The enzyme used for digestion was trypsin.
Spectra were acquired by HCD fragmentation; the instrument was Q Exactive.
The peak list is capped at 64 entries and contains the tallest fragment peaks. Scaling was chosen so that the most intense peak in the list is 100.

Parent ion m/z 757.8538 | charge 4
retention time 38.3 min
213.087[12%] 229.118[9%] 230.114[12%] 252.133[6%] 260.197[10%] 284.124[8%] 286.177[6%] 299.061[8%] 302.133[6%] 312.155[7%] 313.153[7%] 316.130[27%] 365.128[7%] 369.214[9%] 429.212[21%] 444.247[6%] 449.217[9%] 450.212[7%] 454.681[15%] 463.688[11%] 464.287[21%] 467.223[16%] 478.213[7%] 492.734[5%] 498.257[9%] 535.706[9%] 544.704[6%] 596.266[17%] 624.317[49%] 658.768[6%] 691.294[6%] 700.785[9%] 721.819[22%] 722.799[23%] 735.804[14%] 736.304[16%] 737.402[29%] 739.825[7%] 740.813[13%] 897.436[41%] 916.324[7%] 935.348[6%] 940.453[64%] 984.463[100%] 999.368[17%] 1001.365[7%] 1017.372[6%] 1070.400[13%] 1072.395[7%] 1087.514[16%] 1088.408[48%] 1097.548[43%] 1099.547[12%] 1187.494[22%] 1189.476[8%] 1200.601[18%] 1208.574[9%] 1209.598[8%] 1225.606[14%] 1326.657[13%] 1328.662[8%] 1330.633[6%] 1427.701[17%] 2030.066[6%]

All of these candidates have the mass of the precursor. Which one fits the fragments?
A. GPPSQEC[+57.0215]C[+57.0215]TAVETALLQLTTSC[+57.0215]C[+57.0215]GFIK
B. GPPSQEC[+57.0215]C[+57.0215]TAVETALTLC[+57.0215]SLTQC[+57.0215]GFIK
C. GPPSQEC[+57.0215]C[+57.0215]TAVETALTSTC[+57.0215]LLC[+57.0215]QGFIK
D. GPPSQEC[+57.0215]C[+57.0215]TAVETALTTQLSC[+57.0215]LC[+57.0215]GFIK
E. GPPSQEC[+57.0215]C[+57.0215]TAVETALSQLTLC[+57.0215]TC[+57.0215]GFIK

Answer: D
Match counts for b and y ions: 11 for A, 12 for B, 11 for C, 19 for D and 12 for E.

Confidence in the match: confident, 99%
Peak annotations:
m/z 229.118: internal VE
m/z 230.114: internal TQ
m/z 252.133: b3
m/z 260.197: y2
m/z 284.124: internal ETA-H2O
m/z 286.177: internal TAL
m/z 302.133: internal ETA
m/z 313.153: internal PSQ
m/z 365.128: internal C[+57.0215]GF
m/z 444.247: internal LTTQ
m/z 449.217: y7²⁺
m/z 464.287: y4
m/z 467.223: b5
m/z 478.213: internal LC[+57.0215]GF
m/z 492.734: y8²⁺
m/z 596.266: b6
m/z 624.317: y5
m/z 737.402: y6
m/z 897.436: y7
m/z 916.324: b8
m/z 984.463: y8
m/z 999.368: b9-H2O
m/z 1017.372: b9
m/z 1070.400: b10-H2O
m/z 1088.408: b10
m/z 1097.548: y9
m/z 1187.494: b11
m/z 1208.574: y10-NH3
m/z 1225.606: y10
m/z 1326.657: y11
m/z 1427.701: y12